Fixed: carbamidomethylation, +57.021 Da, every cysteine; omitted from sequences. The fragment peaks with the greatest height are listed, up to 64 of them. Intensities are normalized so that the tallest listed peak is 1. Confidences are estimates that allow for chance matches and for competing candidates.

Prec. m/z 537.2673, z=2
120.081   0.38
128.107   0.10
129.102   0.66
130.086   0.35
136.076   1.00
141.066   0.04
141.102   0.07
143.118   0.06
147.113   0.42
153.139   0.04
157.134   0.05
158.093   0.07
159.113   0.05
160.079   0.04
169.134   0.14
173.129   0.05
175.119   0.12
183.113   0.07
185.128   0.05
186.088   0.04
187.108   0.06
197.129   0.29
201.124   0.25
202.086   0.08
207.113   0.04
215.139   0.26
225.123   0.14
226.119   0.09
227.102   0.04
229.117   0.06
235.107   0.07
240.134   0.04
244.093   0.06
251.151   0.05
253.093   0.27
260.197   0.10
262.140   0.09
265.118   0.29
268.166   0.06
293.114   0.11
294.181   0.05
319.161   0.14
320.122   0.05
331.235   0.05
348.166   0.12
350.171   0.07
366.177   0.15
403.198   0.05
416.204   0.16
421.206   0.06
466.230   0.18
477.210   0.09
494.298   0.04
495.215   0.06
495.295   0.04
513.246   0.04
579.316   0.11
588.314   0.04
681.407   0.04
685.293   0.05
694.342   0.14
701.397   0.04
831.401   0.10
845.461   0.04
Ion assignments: 147.113: y1+ | 262.140: y2+ | 319.161: y3+ | 466.230: y4+ | 579.316: y5+ | 694.342: y6+ | 831.401: y7+ | 416.204: y7++ | 129.102: y1-H2O+ | 130.086: y1-NH3+ | 225.123: b2-H2O+ | 477.210: b4-H2O+ | 215.139: a2+ | 320.122: int(FGD) | 366.177: int(LHD) | 513.246: int(HDIF) | 120.081: immonium F
Best match: [+42.0106]-SLHDIFGDK
Conf.: 90%
Mods: acetylation on the N-terminus
Chemical formula: C48H72N12O16
Mass error: +1.0 ppm
Explained intensity: 43%
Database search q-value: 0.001
Precursor neutral mass: 1072.520 Da
Order not shown by the fragments: S1-L2

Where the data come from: The proteins underwent trypsin digestion. Recorded with HCD fragmentation (instrument: Q Exactive).